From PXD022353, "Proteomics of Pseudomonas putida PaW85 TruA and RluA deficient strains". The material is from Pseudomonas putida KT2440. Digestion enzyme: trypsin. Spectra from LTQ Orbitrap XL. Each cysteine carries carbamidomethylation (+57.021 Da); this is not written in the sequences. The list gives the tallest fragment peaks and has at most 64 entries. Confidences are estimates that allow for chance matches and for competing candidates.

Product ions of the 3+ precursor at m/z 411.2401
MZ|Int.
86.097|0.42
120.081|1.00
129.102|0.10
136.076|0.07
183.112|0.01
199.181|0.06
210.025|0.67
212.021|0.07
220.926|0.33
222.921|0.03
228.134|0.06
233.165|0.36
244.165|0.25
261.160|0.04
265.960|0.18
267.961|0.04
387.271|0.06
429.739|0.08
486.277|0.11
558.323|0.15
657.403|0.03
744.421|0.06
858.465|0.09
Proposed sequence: FLLNSVGKEPK
Confidence: 99%
Mods: none | Elemental formula: C57H94N14O16 | Calculated mass: 1230.6972 Da | Explained intensity: 65% | Backbone bonds with an ion: 6 of 10 | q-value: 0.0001 | Observed mass: 1230.698 Da | Residues the ladder does not order: F1-L2, G7-E9, P10-K11
Peak labels: 244.165 [y2], 558.323 [y5], 657.403 [y6], 744.421 [y7], 858.465 [y8], 429.739 [y8^2+], 486.277 [y9^2+], 261.160 [b2], 129.102 [y1-H2O], 233.165 [a2], 228.134 [internal-LN], 86.097 [immonium L/I], 120.081 [immonium F]